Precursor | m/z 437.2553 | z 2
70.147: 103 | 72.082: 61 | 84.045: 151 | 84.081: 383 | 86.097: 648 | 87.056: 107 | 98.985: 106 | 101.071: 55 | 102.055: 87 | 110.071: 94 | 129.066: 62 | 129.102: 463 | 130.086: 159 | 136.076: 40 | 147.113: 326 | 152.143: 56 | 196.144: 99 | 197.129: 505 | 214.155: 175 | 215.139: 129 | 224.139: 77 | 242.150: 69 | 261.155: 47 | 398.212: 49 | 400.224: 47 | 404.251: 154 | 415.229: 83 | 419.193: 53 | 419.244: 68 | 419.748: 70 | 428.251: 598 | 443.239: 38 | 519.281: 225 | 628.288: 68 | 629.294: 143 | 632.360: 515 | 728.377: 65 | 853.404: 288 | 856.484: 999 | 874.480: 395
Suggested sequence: QIIDKEK
Chance of being right: 95%
Modifications: none | Error: -0.8 ppm | Backbone bonds with an ion: 4 of 6 | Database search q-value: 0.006 | Organism: Flavobacterium johnsoniae | Measured neutral mass: 872.496 Da | Order not fixed by the main ion series: Q1-I2, K5-E6
Interpreted peaks:
70.147: 103 = ? | 72.082: 61 = ? | 84.045: 151 = immonium E-H2O | 84.081: 383 = immonium K-NH3 | 86.097: 648 = immonium L/I | 87.056: 107 = ? | 98.985: 106 = ? | 101.071: 55 = a1 | 102.055: 87 = immonium E | 110.071: 94 = ? | 129.066: 62 = ? | 129.102: 463 = y1-H2O | 130.086: 159 = y1-NH3 | 136.076: 40 = ? | 147.113: 326 = y1 | 152.143: 56 = ? | 196.144: 99 = ? | 197.129: 505 = ? | 214.155: 175 = a2 | 215.139: 129 = ? | 224.139: 77 = b2-H2O | 242.150: 69 = b2 | 261.155: 47 = ? | 398.212: 49 = ? | 400.224: 47 = ? | 404.251: 154 = y3 | 415.229: 83 = ? | 419.193: 53 = ? | 419.244: 68 = ? | 419.748: 70 = ? | 428.251: 598 = p-H2O^2 | 443.239: 38 = ? | 519.281: 225 = y4 | 628.288: 68 = ? | 629.294: 143 = ? | 632.360: 515 = y5 | 728.377: 65 = ? | 853.404: 288 = ? | 856.484: 999 = ? | 874.480: 395 = ?

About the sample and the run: The sample under study is from Flavobacterium johnsoniae. The sample: strain: CJ1827 (streptomycin-resistant derivative of ATCC 17061); material: cell lysate; medium: Casitone Yeast Extract (CYE); extract: anti-GFP co-immunoprecipitation after DSSO cross-linking. Enzymatic digestion was performed using trypsin. The peptides were measured on Q Exactive Plus. The peak lists were processed by MaxQuant, which moves fragments of known charge to their 1+ m/z.